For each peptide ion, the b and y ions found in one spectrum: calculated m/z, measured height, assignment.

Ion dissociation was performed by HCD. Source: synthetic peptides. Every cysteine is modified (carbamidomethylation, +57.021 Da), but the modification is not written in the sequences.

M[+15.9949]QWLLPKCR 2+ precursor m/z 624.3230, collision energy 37
560.297 / 100 (y4)
786.465 / 56 (y6)
673.381 / 53 (y5)
972.545 / 52 (y7)
276.101 / 37 (b2)
462.181 / 36 (b3)
175.119 / 17 (y1)
335.150 / 7 (y2)
575.265 / 5 (b4)
280.652 / 3 (y4++)
337.194 / 3 (y5++)
463.245 / 3 (y3)
1100.603 / 3 (y8)
486.776 / 2 (y7++)

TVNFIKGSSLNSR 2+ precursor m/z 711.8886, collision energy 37
720.363 / 100 (y7)
848.458 / 99 (y8)
315.166 / 66 (b3)
961.543 / 42 (y9)
201.123 / 34 (b2)
1222.654 / 21 (y11)
462.235 / 17 (b4)
1108.611 / 14 (y10)
663.342 / 13 (y6)
424.733 / 12 (y8++)
175.119 / 10 (y1)
576.310 / 8 (y5)
611.831 / 6 (y11++)
376.194 / 5 (y3)
262.151 / 4 (y2)
489.278 / 4 (y4)
481.275 / 3 (y9++)
554.809 / 3 (y10++)
661.365 / 1 (y12++)

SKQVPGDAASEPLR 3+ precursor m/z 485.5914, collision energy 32
601.330 / 100 (y5)
385.256 / 75 (y3)
672.367 / 39 (y6)
443.261 / 30 (b4)
514.298 / 21 (y4)
712.362 / 16 (b7)
783.400 / 16 (b8)
175.119 / 15 (y1)
743.405 / 12 (y7)
216.134 / 9 (b2)
506.757 / 9 (y10++)
344.193 / 8 (b3)
392.203 / 8 (b8++)
356.685 / 7 (b7++)
915.453 / 7 (y9)
193.132 / 6 (y3++)
858.432 / 4 (y8)
288.203 / 3 (y2)
854.437 / 3 (b9)
336.687 / 2 (y6++)
597.336 / 2 (b6)
301.169 / 1 (y5++)
372.206 / 1 (y7++)
427.722 / 1 (b9++)
1012.506 / 1 (y10)

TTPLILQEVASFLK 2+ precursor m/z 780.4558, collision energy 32
1034.588 / 100 (y9)
1147.672 / 68 (y10)
921.504 / 55 (y8)
793.445 / 48 (y7)
679.408 / 40 (y12++)
494.297 / 37 (y4)
203.103 / 36 (b2)
565.334 / 35 (y5)
664.403 / 29 (y6)
147.113 / 23 (y1)
407.265 / 23 (y3)
1357.809 / 22 (y12)
413.239 / 21 (b4)
260.197 / 18 (y2)
1260.756 / 15 (y11)
526.324 / 9 (b5)
300.155 / 5 (b3)

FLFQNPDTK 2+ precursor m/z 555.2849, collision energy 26
849.410 / 100 (y7)
261.160 / 43 (b2)
702.342 / 21 (y6)
574.283 / 19 (y5)
425.209 / 18 (y7++)
460.240 / 15 (y4)
248.160 / 13 (y2)
962.494 / 8 (y8)
481.751 / 5 (y8++)
408.228 / 4 (b3)
650.330 / 3 (b5)
147.113 / 2 (y1)
536.287 / 2 (b4)
862.409 / 2 (b7)